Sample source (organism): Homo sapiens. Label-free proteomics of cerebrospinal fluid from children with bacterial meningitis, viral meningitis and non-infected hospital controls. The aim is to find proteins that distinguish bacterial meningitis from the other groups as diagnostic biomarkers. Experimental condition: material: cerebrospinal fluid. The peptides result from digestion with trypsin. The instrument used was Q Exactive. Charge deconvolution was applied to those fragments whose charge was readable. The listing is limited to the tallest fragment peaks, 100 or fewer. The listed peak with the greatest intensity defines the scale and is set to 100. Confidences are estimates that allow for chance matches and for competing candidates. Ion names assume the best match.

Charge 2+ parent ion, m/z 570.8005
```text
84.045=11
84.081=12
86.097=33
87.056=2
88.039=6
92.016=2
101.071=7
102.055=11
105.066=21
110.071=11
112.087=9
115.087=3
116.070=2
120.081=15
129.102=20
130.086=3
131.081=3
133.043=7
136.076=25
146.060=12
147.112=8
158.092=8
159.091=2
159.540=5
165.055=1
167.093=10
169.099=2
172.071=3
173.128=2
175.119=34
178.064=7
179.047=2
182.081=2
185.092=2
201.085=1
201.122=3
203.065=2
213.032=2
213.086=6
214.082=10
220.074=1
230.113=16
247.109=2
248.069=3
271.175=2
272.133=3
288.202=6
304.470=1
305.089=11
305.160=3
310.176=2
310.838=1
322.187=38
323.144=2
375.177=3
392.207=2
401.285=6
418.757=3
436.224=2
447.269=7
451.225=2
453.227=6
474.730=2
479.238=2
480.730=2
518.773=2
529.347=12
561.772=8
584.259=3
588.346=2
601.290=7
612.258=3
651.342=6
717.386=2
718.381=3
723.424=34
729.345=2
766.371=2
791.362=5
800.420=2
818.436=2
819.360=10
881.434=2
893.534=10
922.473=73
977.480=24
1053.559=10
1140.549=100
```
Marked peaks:
y1+: 175.12
y2+: 288.20
y3+: 401.29
y4+: 529.35
y5+: 723.42
y6++: 418.76
y7+: 893.53
y7++: 447.27
y8+: 1053.56
b2+: 248.07
b3+: 305.09
b5+: 612.26
y1-NH3+: 158.09
y2-NH3+: 271.18
y8-NH3++: 518.77
a2+: 220.07
a5+: 584.26
imm. Q-NH3: 84.05
imm. L/I: 86.10
imm. Q: 101.07
imm. H: 110.07
imm. R-NH3: 112.09
imm. C(cam): 133.04
Best hit: SC[Carbamidomethyl]GLH[Carbamidomethyl]QLLR (prob. 0.90)
Modifications: carbamidomethylation on C2 and carbamidomethylation on H5
Calculated mass: 1139.5870 Da
Mass error: -0.5 ppm
Matched intensity: 30%
Bonds covered: 8 of 8
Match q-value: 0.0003